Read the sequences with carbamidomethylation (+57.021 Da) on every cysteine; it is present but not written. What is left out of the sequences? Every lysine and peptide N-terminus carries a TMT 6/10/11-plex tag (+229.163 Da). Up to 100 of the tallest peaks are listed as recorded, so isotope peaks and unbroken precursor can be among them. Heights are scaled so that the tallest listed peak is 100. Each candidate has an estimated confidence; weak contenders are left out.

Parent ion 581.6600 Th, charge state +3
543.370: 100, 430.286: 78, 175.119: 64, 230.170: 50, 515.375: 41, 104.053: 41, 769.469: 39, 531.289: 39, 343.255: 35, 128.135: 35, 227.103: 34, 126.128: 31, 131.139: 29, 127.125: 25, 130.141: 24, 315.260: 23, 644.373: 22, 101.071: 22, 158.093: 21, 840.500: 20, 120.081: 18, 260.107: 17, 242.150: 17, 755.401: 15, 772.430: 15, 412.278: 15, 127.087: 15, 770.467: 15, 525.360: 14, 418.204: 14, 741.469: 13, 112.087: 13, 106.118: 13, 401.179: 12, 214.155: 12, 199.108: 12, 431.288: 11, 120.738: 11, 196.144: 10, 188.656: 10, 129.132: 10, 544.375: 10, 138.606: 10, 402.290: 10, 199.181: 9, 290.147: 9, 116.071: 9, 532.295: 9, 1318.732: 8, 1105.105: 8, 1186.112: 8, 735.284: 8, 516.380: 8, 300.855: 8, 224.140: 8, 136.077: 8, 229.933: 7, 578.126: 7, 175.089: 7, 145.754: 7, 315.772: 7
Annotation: 175.119 = y1 +R | 290.147 = y2 +D | 418.204 = y3 +Q | 531.289 = y4 +L | 644.373 = y5 +L | 772.430 = y6 +Q | 343.255 = b1 +I | 430.286 = b2 +S | 543.370 = b3 +L | 769.469 = b5 +PE | 840.500 = b6 +A | 158.093 = y1-NH3 | 401.179 = y3-NH3 | 755.401 = y6-NH3 | 412.278 = b2-H2O | 525.360 = b3-H2O | 315.260 = a1 | 402.290 = a2 | 515.375 = a3 | 741.469 = a5 | 199.108 = internal-PE-CO | 214.155 = internal-QL-CO | 227.103 = internal-PE | 242.150 = internal-QL | 260.107 = internal-MQ | 101.071 = Imm-Q | 104.053 = Imm-M | 112.087 = Imm-R-NH3 | 230.170 = cleaved tag | 126.128 = reporter | 127.125 = reporter | 128.135 = reporter | 129.132 = reporter | 130.141 = reporter | 131.139 = reporter | 431.288 = b2 iso1 | 516.380 = a3 iso1 | 532.295 = y4 iso1 | 544.375 = b3 iso1 | 770.467 = b5 iso1
Rank 1: ISLPEAMQLLQDR, probability 99%
PTMs: only the fixed ones | Chemical formula: C73[13C]4H132N19[15N]O23S | Theoretical neutral mass: 1741.9599 Da | Precursor error: -1.0 ppm | Cleavages seen: 11 of 12 | Organism: Homo sapiens | Precursor neutral mass: 1741.958 Da

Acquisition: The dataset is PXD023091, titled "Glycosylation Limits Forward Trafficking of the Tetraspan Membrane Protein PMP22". Derived from Homo sapiens. Conditions of this sample: strain: HEK293; material: cell lysate; treatment: anti-myc co-immunoprecipitation (PMP22 bait); extract: anti-myc immunoprecipitate; method: TMT 6-plex, MudPIT LC-MS/MS. Digested with trypsin. Fragmentation method: HCD.